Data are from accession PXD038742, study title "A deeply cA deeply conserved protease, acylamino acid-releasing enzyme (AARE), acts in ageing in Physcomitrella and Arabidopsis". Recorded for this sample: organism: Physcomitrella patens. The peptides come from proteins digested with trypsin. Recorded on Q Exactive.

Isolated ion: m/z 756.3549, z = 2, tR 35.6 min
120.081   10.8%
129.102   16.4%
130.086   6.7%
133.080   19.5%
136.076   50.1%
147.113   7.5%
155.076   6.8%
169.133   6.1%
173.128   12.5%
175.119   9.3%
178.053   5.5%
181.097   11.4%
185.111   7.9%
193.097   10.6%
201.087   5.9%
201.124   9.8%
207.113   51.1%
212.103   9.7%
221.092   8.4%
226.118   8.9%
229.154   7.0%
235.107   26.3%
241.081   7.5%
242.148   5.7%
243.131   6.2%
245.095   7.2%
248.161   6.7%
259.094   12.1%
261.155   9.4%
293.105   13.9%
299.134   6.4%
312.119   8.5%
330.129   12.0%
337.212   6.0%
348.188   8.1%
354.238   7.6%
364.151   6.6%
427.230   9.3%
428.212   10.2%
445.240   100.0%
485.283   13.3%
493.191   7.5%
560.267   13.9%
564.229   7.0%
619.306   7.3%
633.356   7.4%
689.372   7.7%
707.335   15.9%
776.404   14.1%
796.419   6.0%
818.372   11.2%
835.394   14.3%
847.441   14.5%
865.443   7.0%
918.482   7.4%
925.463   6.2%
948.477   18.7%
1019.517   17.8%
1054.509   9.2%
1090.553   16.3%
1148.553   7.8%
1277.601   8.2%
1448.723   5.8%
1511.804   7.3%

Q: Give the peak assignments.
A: 120.081 is immonium F; 129.102 is y1-H2O; 130.086 is y1-NH3; 136.076 is immonium Y; 147.113 is y1; 201.087 is int. EA; 207.113 is a2; 235.107 is b2; 241.081 is int. EE-H2O; 242.148 is int. LQ; 259.094 is int. EE; 261.155 is y2; 299.134 is int. PSN; 312.119 is int. EEA-H2O; 330.129 is int. EEA; 348.188 is y3; 364.151 is b3; 427.230 is y4-H2O; 428.212 is y4-NH3; 445.240 is y4; 493.191 is b4; 560.267 is y5; 564.229 is b5; 707.335 is y6; 818.372 is y7-NH3; 835.394 is y7; 948.477 is y8; 1019.517 is y9; 1148.553 is y10; 1277.601 is y11

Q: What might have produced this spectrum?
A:
#1 AYEEALQFDPSNK [99%]

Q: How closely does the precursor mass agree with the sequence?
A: The error is +0.8 ppm relative to the theoretical m/z of 756.3543.

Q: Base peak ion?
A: What appears at m/z 445.240 is y4, namely the last 4 residues (PSNK), charge 1+.

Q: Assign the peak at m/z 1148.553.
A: m/z 1148.553 is assigned as y10, that is, the last 10 residues (EALQFDPSNK), charge 1+.

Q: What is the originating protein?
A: Uncharacterized protein (LOC112277583, A0A7I4D4W2, Physcomitrium patens), residues 302 to 314.